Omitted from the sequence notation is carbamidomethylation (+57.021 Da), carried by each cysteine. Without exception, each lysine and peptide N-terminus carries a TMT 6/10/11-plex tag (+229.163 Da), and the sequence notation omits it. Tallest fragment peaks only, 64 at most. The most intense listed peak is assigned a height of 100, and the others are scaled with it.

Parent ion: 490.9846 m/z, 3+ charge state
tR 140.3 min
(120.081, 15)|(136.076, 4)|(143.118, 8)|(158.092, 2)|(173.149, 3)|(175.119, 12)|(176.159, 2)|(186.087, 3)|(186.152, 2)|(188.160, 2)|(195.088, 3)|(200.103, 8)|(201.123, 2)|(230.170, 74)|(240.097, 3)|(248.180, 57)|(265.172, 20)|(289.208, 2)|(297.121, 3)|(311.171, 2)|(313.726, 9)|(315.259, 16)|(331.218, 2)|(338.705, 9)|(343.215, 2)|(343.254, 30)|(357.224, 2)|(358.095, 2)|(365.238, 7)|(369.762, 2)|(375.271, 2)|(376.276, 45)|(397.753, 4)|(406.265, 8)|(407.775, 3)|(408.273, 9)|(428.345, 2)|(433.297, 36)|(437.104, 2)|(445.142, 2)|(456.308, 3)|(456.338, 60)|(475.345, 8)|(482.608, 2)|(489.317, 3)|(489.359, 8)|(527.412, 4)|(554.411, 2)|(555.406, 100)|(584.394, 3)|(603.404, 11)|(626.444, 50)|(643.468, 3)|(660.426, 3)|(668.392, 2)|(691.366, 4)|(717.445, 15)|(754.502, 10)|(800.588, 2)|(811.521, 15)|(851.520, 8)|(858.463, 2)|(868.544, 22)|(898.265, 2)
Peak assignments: 555.406 [b(3)], 230.170 [whole tag], 456.338 [b(2)], 626.444 [b(4)], 376.276 [y(1)], 433.297 [y(2)], 343.254 [b(1)], 868.544 [b(7)], 315.259 [a(1)], 717.445 [y(6)], 811.521 [b(6)], 603.404 [y(4)], 754.502 [b(5)], 200.103 [AQ internal], 851.520 [b(7)-NH3], 527.412 [a(3)], 660.426 [y(5)], 186.087 [QG internal], 428.345 [a(2)], 158.092 [QG-CO internal]
Rank 1: ILVAQGGLGGK 99%
PTMs: only the fixed ones
Molecular formula: C61[13C]8H121N15[15N]2O17
Monoisotopic mass: 1469.9335 Da
Backbone bonds with an ion: 9 of 10
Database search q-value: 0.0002
Organism: Homo sapiens
Measured neutral mass: 1469.932 Da

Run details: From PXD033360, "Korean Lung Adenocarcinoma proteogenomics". The sample material stems from Homo sapiens. The sample: material: lung tissue; clinical group: never-smoker lung adenocarcinoma without EGFR or ALK alteration; extract: tryptic peptides, high-pH reversed-phase fraction, global proteome; fraction: 4. The protease used was trypsin. The fragmentation method was HCD, and the measurements were made on Q Exactive.